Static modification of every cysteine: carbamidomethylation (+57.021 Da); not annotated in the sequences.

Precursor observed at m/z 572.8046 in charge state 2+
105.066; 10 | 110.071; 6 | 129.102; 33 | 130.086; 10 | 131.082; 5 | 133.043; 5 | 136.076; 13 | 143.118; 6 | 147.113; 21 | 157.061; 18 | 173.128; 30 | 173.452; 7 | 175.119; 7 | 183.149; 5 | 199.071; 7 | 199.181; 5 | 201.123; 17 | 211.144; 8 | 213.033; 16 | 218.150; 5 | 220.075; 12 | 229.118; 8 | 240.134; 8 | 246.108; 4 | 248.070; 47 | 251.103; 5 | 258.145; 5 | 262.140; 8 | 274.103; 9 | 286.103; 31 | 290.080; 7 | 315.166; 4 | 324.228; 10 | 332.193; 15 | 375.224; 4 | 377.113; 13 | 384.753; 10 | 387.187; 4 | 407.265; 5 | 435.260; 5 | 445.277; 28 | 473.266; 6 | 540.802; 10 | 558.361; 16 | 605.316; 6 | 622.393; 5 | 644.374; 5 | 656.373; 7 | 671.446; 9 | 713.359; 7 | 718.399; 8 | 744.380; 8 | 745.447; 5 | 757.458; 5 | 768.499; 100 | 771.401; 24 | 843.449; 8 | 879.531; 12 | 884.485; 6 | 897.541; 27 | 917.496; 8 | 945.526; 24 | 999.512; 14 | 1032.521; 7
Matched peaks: y1 +K 147.11; y2 +A 218.15; y3 +N 332.19; y4 +L 445.28; y5 +I 558.36; y6 +L 671.45; y7 +P 768.50; y7++ 384.75; y8 +E 897.54; b2 +SC 248.07; b3 +E 377.11; y1-H2O 129.10; y1-NH3 130.09; y2-NH3 201.12; y3-NH3 315.17; y8-H2O 879.53; a2 220.08; int(PL-CO) 183.15; int(PL) 211.14; int(CE) 290.08; int(PLI) 324.23; int(PLILNA) 622.39; immonium C(cam) 133.04
Putative peptide: SCEPLILNAK (confidence 0.99)
Molecular formula: C49H85N13O16S
Theoretical neutral mass: 1143.5958 Da
Mass error: -1.0 ppm
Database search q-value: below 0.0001
Residues the ladder does not order: S1-C2

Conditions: The study's record names Sulfurospirillum multivorans and Sulfurospirillum cavolei NBRC 109482. Cells lysed by bead mill; crude extract run briefly into SDS gel, band excised, reduced, alkylated, trypsin digested, ZipTip desalted; nano-LC C18 90 min gradient, Orbitrap Fusion DDA with HCD. Sample details: material: cells; extract: crude extract, short SDS gel cleanup. The protein sample was treated with trypsin for digestion. MS instrument: Orbitrap Fusion | fragmentation: HCD.